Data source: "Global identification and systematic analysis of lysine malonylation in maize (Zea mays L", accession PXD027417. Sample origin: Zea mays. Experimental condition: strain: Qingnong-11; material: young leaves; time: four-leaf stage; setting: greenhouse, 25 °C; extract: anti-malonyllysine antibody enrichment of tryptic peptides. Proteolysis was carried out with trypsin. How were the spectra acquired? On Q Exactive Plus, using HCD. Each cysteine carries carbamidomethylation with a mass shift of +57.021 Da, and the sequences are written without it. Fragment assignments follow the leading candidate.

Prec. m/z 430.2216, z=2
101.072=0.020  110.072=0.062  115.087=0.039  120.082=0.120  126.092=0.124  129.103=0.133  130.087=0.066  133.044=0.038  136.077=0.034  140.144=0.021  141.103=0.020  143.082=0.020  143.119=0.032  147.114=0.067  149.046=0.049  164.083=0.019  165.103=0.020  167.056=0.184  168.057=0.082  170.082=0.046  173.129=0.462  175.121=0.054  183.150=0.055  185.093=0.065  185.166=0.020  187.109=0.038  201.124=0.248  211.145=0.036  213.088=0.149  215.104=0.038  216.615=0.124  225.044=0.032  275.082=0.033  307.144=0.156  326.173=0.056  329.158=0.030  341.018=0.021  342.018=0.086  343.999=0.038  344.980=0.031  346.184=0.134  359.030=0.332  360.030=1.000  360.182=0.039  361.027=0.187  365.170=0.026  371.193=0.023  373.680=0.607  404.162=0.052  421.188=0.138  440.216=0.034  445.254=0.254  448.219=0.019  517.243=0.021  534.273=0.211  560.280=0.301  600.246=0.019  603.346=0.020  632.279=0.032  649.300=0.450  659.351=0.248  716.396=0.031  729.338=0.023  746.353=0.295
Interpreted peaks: 147.114 y1 +K, 307.144 y2 +C, 421.188 y3 +N, 534.273 y4 +L, 649.300 y5 +D, 746.353 y6 +P, 373.680 y6^2, 211.145 b2 +LP, 326.173 b3 +D, 129.103 y1-H2O, 130.087 y1-NH3, 404.162 y3-NH3, 517.243 y4-NH3, 632.279 y5-NH3, 365.170 y6-NH3^2, 183.150 a2, 440.216 int PDLN, 600.246 int PDLNC, 133.044 imm. C(cam)
Likeliest peptide: LPDLNCK
Probability: 0.99
Modified residues: only the fixed ones
Precursor mass error: +2.0 ppm
Matched intensity: 33%
Bonds covered: 6 of 6